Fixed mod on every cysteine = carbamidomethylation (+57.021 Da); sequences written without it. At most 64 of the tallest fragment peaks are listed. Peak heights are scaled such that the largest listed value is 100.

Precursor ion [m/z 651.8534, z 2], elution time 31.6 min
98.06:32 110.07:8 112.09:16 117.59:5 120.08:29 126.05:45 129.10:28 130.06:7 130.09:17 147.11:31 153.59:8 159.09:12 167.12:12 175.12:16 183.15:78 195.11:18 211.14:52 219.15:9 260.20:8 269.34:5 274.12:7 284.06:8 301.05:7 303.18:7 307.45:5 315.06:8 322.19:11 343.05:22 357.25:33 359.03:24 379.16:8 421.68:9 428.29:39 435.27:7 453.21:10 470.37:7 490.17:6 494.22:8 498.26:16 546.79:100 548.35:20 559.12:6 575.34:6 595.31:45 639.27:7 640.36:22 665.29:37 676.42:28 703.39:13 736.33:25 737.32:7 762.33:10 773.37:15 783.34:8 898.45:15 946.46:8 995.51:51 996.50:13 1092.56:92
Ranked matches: {"IPPPSGNPDAPLK": 0.99}
Modifications: none; Share of listed intensity explained: 56%; Bond coverage: 9 of 12; Residues whose order the peaks leave open: S5-N7, P8-D9
Peak identities: {"129.10": "y1-H2O+", "130.09": "y1-NH3+", "147.11": "y1+", "167.12": "int PP-CO", "183.15": "a2+", "195.11": "int PP", "211.14": "b2+", "260.20": "y2+", "357.25": "y3+", "428.29": "y4+", "453.21": "int PPSGN", "498.26": "y10++", "546.79": "y11++", "595.31": "y12++", "640.36": "y6+", "898.45": "y9+", "946.46": "b10+", "995.51": "y10+", "1092.56": "y11+"}

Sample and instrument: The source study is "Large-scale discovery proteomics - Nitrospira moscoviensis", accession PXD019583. The sample was taken from Nitrospira moscoviensis. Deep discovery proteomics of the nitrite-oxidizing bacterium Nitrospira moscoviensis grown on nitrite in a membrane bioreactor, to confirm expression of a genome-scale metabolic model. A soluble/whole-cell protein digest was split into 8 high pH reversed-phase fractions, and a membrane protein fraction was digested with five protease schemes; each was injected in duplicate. Experimental condition: run type: fraction series; strain: M-1; genome: NZ_CP011801.1; material: cells; medium: NOB mineral salts medium with nitrite; setting: membrane bioreactor, steady state; extract: soluble protein fraction, high pH reversed-phase fractionated; fraction: high pH fraction 8. The enzyme used for digestion was trypsin. Spectrometer: Q Exactive.